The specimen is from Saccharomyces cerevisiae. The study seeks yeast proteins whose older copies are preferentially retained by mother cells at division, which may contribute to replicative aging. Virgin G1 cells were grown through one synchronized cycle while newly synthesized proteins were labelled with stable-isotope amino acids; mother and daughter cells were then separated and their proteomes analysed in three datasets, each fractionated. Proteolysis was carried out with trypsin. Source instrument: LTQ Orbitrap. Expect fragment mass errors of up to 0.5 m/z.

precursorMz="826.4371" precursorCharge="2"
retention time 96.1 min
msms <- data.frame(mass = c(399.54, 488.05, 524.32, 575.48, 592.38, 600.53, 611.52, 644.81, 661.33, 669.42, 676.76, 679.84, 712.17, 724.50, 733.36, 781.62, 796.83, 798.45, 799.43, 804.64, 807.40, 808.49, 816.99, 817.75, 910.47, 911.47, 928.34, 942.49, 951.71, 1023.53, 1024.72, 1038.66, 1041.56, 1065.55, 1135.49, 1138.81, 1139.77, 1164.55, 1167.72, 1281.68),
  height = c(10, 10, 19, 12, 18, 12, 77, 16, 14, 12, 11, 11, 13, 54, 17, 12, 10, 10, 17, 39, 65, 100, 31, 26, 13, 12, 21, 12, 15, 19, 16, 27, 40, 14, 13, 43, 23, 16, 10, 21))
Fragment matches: 524.32 -> y4, 611.52 -> y5, 724.50 -> y6, 951.71 -> y8, 1038.66 -> y9, 1167.72 -> y10, 1281.68 -> y11, 733.36 -> y13++, 1041.56 -> b10, 575.48 -> y10-H2O++, 798.45 -> b8-NH3, 910.47 -> b9-H2O, 1023.53 -> b10-H2O, 816.99 -> precursor-H2O++
Plausible peptides:
1. SVLANESNIISTFTR, very strong, 99%
Molecular formula: C71H118N20O25
Share of listed intensity explained: 39%
Bonds covered: 8 of 14
From protein: Transcriptional regulatory protein RXT2 (RXT2, P38255)
Residues: 17-31
Measured neutral mass: 1650.860 Da
Order not fixed by the main ion series: S1-V2, L3-A4, N8-I9, T12-R15